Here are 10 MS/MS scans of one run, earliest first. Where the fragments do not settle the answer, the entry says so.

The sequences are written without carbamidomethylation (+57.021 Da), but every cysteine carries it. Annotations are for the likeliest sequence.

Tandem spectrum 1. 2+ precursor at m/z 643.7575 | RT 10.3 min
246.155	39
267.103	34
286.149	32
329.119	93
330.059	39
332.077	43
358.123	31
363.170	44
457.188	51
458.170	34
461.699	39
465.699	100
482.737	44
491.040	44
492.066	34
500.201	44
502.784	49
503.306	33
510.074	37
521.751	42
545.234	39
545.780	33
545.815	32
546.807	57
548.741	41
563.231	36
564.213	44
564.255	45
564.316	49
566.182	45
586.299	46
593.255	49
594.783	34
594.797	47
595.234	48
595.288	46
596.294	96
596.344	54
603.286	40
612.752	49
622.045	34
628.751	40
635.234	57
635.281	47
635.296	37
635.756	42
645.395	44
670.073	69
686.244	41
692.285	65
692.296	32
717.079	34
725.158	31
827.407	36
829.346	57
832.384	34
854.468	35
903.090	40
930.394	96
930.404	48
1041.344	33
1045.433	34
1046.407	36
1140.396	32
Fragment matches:
* 246.155 = y(2) +AR
* 692.285 = y(6)
* 829.346 = y(7) +H
* 930.394 = y(8) +T
* 465.699 = y(8) 2+
* 458.170 = b(3) +Y[Phospho]IT
* 595.234 = b(4) +H
* 1041.344 = b(8)
* 545.234 = y(5)-H2O
* 457.188 = y(8)-NH3 2+
Ranked matches:
1) Y[Phospho]ITHESDDAR, 90%
Matched intensity: 19%; Cleavages seen: 4 of 9; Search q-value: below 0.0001

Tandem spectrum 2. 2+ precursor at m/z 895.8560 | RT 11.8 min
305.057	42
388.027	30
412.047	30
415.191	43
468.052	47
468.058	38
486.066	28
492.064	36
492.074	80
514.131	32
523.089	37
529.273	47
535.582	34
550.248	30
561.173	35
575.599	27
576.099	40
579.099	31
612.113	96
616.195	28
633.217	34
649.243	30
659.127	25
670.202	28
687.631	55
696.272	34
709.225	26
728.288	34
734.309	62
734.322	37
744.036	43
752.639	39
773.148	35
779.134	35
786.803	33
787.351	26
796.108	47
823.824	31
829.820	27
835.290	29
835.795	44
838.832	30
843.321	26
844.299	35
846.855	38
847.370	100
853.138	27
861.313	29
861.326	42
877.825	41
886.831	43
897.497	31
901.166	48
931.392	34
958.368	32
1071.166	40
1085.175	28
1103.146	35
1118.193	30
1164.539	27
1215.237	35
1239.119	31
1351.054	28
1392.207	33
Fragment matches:
* 529.273 = y(4)
* 696.272 = y(5) +S[Phospho]
* 823.824 = y(15) 2+
* 861.326 = b(10)
* 958.368 = b(11) +P
* 415.191 = y(3)-NH3
* 843.321 = b(10)-H2O
* 846.855 = precursor-H3PO4 2+
Ranked matches:
1) SGAEGDDTGAPHS[Phospho]PQER, 90%
Matched intensity: 12%; Cleavages seen: 5 of 16; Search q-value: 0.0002; From protein: HEAT repeat-containing protein 6 (HEATR6, Q6AI08); Organism: Homo sapiens

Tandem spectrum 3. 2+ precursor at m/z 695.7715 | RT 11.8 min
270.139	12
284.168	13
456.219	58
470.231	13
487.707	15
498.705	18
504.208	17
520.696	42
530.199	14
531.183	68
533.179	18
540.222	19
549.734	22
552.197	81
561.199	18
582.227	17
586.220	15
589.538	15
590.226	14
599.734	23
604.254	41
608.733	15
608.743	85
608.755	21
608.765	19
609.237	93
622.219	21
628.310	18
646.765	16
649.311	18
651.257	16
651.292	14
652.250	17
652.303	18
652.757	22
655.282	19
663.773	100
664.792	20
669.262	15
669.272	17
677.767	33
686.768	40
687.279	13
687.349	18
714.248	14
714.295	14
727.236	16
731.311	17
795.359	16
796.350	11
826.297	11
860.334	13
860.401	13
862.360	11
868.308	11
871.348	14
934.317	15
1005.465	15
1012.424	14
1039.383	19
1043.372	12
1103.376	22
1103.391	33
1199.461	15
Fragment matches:
* 284.168 = y(2) +HK
* 456.219 = y(4) +GD
* 731.311 = y(6) +QM[Oxidation]
* 1103.391 = y(8) +Y[Phospho]E
* 552.197 = y(8) 2+
* 608.743 = y(9) 2+ +L
* 652.250 = y(10) 2+ +S
* 531.183 = b(4)
* 586.220 = y(5)-NH3
* 714.295 = y(6)-NH3
* 796.350 = y(7)-CH4SO
* 1039.383 = y(8)-CH4SO
* 1199.461 = y(9)-NH3
* 599.734 = y(9)-H2O 2+
* 1043.372 = b(9)-CH4SO
* 663.773 = precursor-CH4SO 2+
* 686.768 = precursor-H2O 2+
* 652.757 = y(10) 2+ 13C
Ranked matches:
1) SSLY[Phospho]EQM[Oxidation]GDHK, 99%
Matched intensity: 42%; Cleavages seen: 7 of 10; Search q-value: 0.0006; From protein: General transcription factor 3C polypeptide 3 (GTF3C3, Q9Y5Q9); Organism: Homo sapiens

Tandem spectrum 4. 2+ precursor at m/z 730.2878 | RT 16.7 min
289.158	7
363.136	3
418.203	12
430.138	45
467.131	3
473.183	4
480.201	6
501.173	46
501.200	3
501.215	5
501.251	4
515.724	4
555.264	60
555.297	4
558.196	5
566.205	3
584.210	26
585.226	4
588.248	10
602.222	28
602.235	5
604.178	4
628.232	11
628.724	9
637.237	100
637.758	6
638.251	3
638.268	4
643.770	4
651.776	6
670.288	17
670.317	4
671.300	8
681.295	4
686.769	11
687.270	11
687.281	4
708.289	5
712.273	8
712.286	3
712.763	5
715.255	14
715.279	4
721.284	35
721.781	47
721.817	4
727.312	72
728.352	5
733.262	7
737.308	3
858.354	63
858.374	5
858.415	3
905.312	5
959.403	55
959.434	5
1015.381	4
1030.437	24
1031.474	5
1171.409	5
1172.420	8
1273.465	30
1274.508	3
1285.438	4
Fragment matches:
* 289.158 = y(2) +NR
* 418.203 = y(3) +E
* 555.264 = y(4) +H
* 670.288 = y(5) +D
* 727.312 = y(6) +G
* 858.354 = y(7) +M
* 959.403 = y(8) +T
* 480.201 = y(8) 2+
* 1030.437 = y(9) +A
* 515.724 = y(9) 2+
* 1273.465 = y(10) +Y[Phospho]
* 637.237 = y(10) 2+
* 686.769 = y(11) 2+ +V
* 430.138 = b(3) +SVY[Phospho]
* 501.173 = b(4) +A
* 602.222 = b(5) +T
* 733.262 = b(6) +M
* 905.312 = b(8) +GD
* 1171.409 = b(10) +HE
* 1285.438 = b(11) +N
* 628.232 = y(10)-H2O 2+
* 628.724 = y(10)-NH3 2+
* 584.210 = b(5)-H2O
* 715.255 = b(6)-H2O
* 473.183 = a(4)
* 681.295 = precursor-H3PO4 2+
* 721.284 = precursor-H2O 2+
* 721.781 = precursor-NH3 2+
* 687.270 = y(11) 2+ 13C
Ranked matches:
1) SVY[Phospho]ATMGDHENR, 99%
Matched intensity: 82%; Cleavages seen: 11 of 11; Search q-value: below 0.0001; From protein: Msx2-interacting protein (SPEN, Q96T58); Organism: Homo sapiens

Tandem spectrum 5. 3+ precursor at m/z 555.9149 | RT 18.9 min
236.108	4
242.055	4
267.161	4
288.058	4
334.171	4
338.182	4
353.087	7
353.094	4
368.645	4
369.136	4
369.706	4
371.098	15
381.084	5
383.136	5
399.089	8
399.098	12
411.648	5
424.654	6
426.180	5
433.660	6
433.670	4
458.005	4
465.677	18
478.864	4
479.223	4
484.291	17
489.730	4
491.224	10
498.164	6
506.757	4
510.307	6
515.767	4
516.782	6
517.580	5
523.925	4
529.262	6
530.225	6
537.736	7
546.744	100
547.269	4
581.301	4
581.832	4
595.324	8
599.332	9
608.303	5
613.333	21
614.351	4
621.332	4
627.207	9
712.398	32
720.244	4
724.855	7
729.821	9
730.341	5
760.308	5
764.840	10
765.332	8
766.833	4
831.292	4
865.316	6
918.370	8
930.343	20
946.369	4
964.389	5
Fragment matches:
* 930.343 = y(6)
* 465.677 = y(6) 2+
* 764.840 = y(11) 2+
* 608.303 = b(5)
* 760.308 = b(11) 2+
* 530.225 = b(8)-NH3 2+
Ranked matches:
1) HAYVHKPY[Phospho]LY[Phospho]SK, 80%
2) HAYVHKPY[Phospho]LYS[Phospho]K, 5%
From protein: Biorientation of chromosomes in cell division protein 1-like 1 (BOD1L1, Q8NFC6); Organism: Homo sapiens

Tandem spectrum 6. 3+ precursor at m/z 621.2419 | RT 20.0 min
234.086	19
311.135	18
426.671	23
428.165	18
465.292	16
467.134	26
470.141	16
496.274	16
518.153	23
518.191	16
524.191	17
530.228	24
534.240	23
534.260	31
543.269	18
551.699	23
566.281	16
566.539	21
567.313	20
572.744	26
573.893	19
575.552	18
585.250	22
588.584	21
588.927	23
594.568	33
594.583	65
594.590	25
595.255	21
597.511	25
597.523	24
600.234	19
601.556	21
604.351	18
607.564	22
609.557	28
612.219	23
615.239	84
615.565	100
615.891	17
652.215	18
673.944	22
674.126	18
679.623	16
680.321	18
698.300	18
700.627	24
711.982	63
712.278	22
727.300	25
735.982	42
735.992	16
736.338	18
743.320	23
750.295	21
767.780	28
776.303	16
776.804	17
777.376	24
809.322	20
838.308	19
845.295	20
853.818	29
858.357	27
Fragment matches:
* 612.219 = y(7) 2+
* 776.303 = y(10) 2+ +GRD
* 311.135 = b(2) +FY
* 767.780 = y(10)-NH3 2+
* 588.584 = precursor-H3PO4 3+
* 615.239 = precursor-H2O 3+
* 615.565 = precursor-NH3 3+
* 776.804 = y(10) 2+ 13C
Ranked matches:
1) FYGRDY[Phospho]EY[Phospho]NRYR, 30%
2) FYGRDY[Phospho]EYNRY[Phospho]R, 20%
3) FYGRDYEY[Phospho]NRY[Phospho]R, 10%

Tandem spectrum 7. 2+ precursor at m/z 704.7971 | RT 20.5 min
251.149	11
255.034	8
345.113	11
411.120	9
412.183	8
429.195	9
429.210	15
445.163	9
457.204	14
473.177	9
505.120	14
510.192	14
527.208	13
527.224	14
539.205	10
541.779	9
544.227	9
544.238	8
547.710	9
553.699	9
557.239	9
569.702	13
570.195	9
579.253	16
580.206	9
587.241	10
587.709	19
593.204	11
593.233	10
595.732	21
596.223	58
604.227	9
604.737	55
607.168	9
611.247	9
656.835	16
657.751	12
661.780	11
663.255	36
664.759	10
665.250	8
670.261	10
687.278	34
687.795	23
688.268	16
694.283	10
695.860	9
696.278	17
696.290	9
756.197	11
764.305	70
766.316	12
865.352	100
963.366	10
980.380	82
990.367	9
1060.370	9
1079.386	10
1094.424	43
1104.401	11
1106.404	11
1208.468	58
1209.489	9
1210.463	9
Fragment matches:
* 663.255 = y(4)
* 764.305 = y(5) +T
* 865.352 = y(6) +T
* 980.380 = y(7) +D
* 1094.424 = y(8) +N
* 547.710 = y(8) 2+
* 1208.468 = y(9) +N
* 604.737 = y(9) 2+
* 429.210 = b(4)
* 544.238 = b(5) +D
* 539.205 = y(8)-NH3 2+
* 595.732 = y(9)-H2O 2+
* 596.223 = y(9)-NH3 2+
* 412.183 = b(4)-NH3
* 527.208 = b(5)-NH3
* 696.278 = precursor-NH3 2+
* 457.204 = internal INND
Ranked matches:
1) SINNDTTY[Phospho]CIK, 99%
Matched intensity: 54%; Cleavages seen: 6 of 10; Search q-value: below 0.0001; From protein: Endoribonuclease LACTB2 (LACTB2, Q53H82); Organism: Homo sapiens

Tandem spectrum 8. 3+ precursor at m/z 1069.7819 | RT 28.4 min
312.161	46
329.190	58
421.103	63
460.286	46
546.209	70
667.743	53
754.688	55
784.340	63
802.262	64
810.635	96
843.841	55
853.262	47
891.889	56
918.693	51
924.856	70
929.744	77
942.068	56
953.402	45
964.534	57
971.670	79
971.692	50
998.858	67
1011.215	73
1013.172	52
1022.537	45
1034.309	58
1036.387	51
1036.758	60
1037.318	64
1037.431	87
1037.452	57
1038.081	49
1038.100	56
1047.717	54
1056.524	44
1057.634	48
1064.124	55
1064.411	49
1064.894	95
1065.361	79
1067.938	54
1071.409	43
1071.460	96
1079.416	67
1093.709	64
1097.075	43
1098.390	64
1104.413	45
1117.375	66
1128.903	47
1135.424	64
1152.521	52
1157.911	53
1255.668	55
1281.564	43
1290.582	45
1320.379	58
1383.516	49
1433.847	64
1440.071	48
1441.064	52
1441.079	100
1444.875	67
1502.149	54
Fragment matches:
* 329.190 = y(3) +PGR
* 1064.411 = b(20) 2+
* 1383.516 = b(25) 2+
* 1440.071 = b(26) 2+ +L
* 312.161 = y(3)-NH3
* 891.889 = y(17)-H2O 2+
* 1104.413 = b(21)-NH3 2+
* 1064.124 = precursor-NH3 3+
Ranked matches:
1) RTCETGEPM[Oxidation]EAESGDTSSEGPAQVY[Phospho]LPGR, 55%

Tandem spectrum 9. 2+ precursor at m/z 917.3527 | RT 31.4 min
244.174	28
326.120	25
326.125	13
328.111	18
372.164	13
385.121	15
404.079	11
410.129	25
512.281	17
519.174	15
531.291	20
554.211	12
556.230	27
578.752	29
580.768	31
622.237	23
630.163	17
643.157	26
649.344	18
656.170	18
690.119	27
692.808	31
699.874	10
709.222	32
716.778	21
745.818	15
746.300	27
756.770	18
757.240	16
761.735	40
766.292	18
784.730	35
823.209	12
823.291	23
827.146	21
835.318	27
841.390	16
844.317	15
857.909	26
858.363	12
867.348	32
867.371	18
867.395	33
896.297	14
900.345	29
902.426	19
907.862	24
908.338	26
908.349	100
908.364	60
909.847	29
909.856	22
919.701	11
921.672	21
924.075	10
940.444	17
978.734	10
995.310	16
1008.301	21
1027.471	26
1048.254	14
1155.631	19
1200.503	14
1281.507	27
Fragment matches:
* 326.120 = y(2) +CF
* 1200.503 = y(9)
* 328.111 = b(3)-H3PO4
* 580.768 = b(10)-H3PO4 2+
* 908.349 = precursor-H2O 2+
Ranked matches:
1) EES[Phospho]AHWVTHTSYCF, 60%
2) EESAHWVTHTSY[Phospho]CF, 20%

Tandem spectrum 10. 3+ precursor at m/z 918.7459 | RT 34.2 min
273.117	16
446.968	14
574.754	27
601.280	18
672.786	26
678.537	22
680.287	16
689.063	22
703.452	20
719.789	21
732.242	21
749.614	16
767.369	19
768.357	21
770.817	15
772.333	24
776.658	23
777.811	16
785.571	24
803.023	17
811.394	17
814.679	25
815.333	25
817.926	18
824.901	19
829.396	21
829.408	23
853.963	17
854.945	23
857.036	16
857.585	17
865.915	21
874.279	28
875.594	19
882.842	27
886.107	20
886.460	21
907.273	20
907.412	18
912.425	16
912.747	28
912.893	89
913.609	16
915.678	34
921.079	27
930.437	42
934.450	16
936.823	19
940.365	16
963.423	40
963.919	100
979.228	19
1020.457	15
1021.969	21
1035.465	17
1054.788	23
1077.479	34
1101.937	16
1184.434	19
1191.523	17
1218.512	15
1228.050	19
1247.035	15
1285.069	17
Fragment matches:
* 772.333 = y(15) 2+
* 912.893 = y(18) 2+ +PPS
* 963.423 = y(19) 2+ +T
* 1077.479 = y(21) 2+ +DL
* 1191.523 = y(23) 2+ +LD
* 601.280 = b(6)
* 829.396 = b(8) +DL
* 930.437 = b(9) +T
* 811.394 = b(8)-H2O
* 912.425 = b(9)-H2O
* 912.747 = precursor-H2O 3+
Ranked matches:
1) SVDALDDLTPPSTAESGSRS[Phospho]PTSNGGR, 25%
2) SVDALDDLTPPSTAESGSRSPTS[Phospho]NGGR, 10%
3) SVDALDDLTPPSTAESGS[Phospho]RSPTSNGGR, 5%
4) SVDALDDLTPPSTAESGSRSPT[Phospho]SNGGR, 5%

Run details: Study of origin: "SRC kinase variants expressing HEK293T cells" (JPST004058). Sample organism: Homo sapiens. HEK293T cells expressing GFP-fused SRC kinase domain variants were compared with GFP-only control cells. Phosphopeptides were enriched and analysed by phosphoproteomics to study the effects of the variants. Sample conditions: strain: HEK293T; material: cell lysate; extract: TiO2 phosphopeptide enrichment. Peptides were produced with trypsin as the protease.